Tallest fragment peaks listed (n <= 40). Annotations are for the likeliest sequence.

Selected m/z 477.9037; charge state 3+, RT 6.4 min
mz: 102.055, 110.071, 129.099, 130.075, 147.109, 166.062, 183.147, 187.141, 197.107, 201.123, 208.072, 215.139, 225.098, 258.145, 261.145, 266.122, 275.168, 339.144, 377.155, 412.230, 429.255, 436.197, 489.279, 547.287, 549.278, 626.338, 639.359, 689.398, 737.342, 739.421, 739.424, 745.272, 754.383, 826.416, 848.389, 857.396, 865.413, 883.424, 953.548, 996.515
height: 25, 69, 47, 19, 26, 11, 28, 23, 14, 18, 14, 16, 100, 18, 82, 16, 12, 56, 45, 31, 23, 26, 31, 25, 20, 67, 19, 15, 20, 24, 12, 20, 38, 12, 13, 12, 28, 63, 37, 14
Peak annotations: 275.168 (y(2) +QK), 412.230 (y(3) +H), 639.359 (y(5) +NL), 754.383 (y(6) +D), 883.424 (y(7) +E), 996.515 (y(8) +I), 547.287 (y(9)²⁺ +P), 225.098 (b(2) +SH), 339.144 (b(3) +N), 436.197 (b(4) +P), 549.278 (b(5) +I), 258.145 (y(2)-NH3), 865.413 (y(7)-H2O), 102.055 (imm(E)), 110.071 (imm(H))
Sequence: SHNPIEDNLHQK
Conf.: 99%
PTMs: none
Elemental formula: C60H94N20O21
Precursor error: -0.7 ppm
Bond coverage: 8 of 11
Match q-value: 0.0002
Observed mass: 1430.689 Da
Termini: one end was not made by the enzyme

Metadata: Digestion was done with trypsin.